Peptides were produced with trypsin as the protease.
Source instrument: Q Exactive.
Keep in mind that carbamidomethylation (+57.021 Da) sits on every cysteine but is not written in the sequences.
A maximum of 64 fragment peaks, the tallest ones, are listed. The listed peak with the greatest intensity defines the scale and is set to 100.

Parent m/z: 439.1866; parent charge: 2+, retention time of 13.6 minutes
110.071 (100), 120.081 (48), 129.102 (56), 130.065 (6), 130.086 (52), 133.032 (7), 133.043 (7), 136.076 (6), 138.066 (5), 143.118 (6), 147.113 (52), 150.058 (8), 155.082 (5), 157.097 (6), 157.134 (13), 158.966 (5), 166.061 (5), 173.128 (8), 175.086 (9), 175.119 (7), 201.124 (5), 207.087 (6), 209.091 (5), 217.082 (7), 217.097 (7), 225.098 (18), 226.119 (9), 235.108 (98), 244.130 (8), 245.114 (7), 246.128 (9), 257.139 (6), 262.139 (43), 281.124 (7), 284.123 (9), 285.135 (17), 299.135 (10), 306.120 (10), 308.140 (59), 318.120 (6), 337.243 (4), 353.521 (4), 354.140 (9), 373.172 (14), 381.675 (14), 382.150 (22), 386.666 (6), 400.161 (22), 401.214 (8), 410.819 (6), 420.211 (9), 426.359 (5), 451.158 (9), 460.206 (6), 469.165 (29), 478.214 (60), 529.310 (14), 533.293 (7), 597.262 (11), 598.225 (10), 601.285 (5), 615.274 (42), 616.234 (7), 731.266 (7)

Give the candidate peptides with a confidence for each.
* DFHSEDK (firm)

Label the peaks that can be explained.
110.071,imm. H
120.081,imm. F
129.102,y(1)-H2O
130.086,y(1)-NH3
147.113,y(1)
207.087,HS-H2O internal
217.082,SE internal
225.098,HS internal
235.108,a(2)
244.130,y(2)-H2O
245.114,y(2)-NH3
257.139,FH-CO internal
262.139,y(2)
285.135,FH internal
299.135,y(5)-H2O(2+)
308.140,y(5)(2+)
354.140,HSE internal
373.172,y(3)-H2O
381.675,y(6)(2+)
382.150,b(3)-H2O
400.161,b(3)
460.206,y(4)-H2O
469.165,HSED internal
478.214,y(4)
597.262,y(5)-H2O
598.225,b(5)-H2O
615.274,y(5)
616.234,b(5)
731.266,b(6)

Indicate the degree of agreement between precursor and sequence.
Since the calculated m/z is 439.1880, the error works out to -3.1 ppm.

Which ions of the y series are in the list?
y1, y2, y4, y5 and y6.